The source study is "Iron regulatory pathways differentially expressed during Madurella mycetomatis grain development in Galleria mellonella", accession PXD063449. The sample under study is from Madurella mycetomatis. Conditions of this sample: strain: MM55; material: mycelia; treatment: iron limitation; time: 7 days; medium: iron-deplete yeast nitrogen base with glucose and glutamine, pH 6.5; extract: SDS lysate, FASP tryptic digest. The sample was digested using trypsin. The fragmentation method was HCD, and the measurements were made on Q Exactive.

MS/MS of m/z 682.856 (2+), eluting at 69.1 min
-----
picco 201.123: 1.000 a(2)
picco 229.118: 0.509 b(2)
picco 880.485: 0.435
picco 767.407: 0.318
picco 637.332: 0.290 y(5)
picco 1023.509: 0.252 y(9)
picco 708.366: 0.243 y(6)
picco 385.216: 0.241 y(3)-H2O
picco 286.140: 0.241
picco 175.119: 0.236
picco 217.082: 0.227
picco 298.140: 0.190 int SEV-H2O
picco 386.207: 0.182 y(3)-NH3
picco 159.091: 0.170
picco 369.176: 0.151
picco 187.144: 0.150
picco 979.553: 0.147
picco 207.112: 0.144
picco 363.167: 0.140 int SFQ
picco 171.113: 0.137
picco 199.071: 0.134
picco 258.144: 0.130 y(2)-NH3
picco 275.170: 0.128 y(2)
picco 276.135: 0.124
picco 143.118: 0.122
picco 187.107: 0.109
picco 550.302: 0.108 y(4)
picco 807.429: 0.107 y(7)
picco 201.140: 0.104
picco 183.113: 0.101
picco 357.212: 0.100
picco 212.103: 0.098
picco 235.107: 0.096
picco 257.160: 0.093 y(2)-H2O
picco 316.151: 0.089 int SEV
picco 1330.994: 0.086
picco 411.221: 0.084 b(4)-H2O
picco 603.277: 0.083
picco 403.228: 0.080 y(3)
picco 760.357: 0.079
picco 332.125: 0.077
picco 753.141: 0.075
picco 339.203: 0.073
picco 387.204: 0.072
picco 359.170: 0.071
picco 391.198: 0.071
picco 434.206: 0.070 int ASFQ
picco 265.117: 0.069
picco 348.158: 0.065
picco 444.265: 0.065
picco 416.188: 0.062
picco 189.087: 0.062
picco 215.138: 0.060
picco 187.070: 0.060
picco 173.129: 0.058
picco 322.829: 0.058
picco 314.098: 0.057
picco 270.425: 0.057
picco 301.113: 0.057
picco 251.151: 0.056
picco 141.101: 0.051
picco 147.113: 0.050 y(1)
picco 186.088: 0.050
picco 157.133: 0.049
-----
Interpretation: DLISEVASFQQK
Chance of being right: 0.99
Modified residues: none | Monoisotopic mass: 1363.6983 Da | Bond coverage: 9 of 11 | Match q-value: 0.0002 | Precursor neutral mass: 1363.697 Da | Residues whose order the peaks leave open: D1-L2, S4-E5